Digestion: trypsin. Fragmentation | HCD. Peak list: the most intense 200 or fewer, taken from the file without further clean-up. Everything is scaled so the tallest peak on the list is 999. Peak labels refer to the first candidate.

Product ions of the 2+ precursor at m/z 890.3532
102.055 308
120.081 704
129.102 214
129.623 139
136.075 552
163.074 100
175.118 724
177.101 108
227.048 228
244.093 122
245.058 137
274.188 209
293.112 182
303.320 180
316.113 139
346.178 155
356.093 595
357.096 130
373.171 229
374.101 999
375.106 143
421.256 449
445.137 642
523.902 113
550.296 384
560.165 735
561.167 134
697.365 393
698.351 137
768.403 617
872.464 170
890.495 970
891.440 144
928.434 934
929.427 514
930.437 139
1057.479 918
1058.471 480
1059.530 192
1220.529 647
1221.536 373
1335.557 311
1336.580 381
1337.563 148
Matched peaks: b3 = 374.101, y7 = 928.434, y8 = 1057.479, b5 = 560.165, y1 = 175.118, imm(F) = 120.081, y9 = 1220.529, b4 = 445.137, y6 = 768.403, b3-H2O = 356.093, imm(Y) = 136.075, y3 = 421.256, y5 = 697.365, y4 = 550.296, y9 M+1 = 1221.536, y10 = 1335.557, imm(E) = 102.055, b2-H2O = 227.048, y2 = 274.188, int(YE) = 293.112, b3 M+1 = 375.106, int(EAD) = 316.113, b2 = 245.058, b5 M+1 = 561.167, b3-H2O M+1 = 357.096
Likeliest peptide: C[Pyro-carbamidomethyl]TEADYEC[Carbamidomethyl]AFEFVR
How sure: likely, 75%
Measured neutral mass: 1778.692 Da